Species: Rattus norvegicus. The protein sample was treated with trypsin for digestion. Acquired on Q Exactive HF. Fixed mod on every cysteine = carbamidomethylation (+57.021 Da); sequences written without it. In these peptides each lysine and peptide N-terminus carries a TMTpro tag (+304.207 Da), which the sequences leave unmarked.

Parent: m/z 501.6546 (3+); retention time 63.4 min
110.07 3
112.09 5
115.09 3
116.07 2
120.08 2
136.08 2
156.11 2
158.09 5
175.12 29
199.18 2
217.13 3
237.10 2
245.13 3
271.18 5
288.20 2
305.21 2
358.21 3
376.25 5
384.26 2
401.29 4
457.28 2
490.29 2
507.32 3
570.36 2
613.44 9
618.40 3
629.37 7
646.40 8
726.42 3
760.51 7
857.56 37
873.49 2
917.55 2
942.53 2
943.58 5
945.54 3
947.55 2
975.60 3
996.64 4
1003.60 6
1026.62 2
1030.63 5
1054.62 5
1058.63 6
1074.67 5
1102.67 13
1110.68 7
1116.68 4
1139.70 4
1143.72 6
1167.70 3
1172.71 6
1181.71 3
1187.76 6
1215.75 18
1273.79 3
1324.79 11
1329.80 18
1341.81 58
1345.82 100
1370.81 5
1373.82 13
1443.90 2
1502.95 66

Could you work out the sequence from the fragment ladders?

The precursor's neutral mass is 1501.942 Da, given m/z 501.6546 and charge 3+.

y series | from C-terminus | start H2O + H+ (19.018):
y1 175.12: +156.10 = R
y2 288.20: +113.08 = L/I
y3 401.29: +113.09 = L/I
y5 613.44: +212.15 = tentatively L/I + V, order unknown
y6 760.51: +147.07 = F
y7 857.56: +97.05 = P
Beyond the last y ion, up to the whole peptide (MH+): 645.39 = residues left unassigned

b series, reading in from the N-terminus, initial value a proton (1.007):
b1 376.25: +375.24 = A with the terminal +304.21
b2 490.29: +114.04 = N
b3 646.40: +156.11 = R
b(n) 1003.60: +357.20 = residues left unassigned
b(n) 1102.67: +99.07 = V
b(n) 1215.75: +113.08 = L/I
Spacing between the final b ion and MH+ minus water: 269.19 = tentatively L/I + R, order unknown

The complement of y 613.44 lies 113.08 from b 1003.60: L/I

The matching peptide is ANRPFLVLIR; 1501.942 Da is its calculated mass. The ladders do not distinguish L from I.

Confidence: secure
Annotated peaks: imm R-NH3 (112.09) | imm F (120.08) | y1-NH3+ (158.09) | y1+ (175.12) | y2-NH3+ (271.18) | y2+ (288.20) | intact tag (305.21) | int PFL (358.21) | b1+ (376.25) | y3-NH3+ (384.26) | y3+ (401.29) | int PFLV (457.28) | b2+ (490.29) | int PFLVL (570.36) | y5+ (613.44) | a3+ (618.40) | b3-NH3+ (629.37) | b3+ (646.40) | b4-NH3+ (726.42) | y6+ (760.51) | y7+ (857.56) | b5-NH3+ (873.49) | a6+ (975.60) | y8-NH3+ (996.64) | b6+ (1003.60) | a7+ (1074.67) | b7+ (1102.67) | y9-NH3+ (1110.68) | a8+ (1187.76) | b8+ (1215.75) | p+ (1502.95)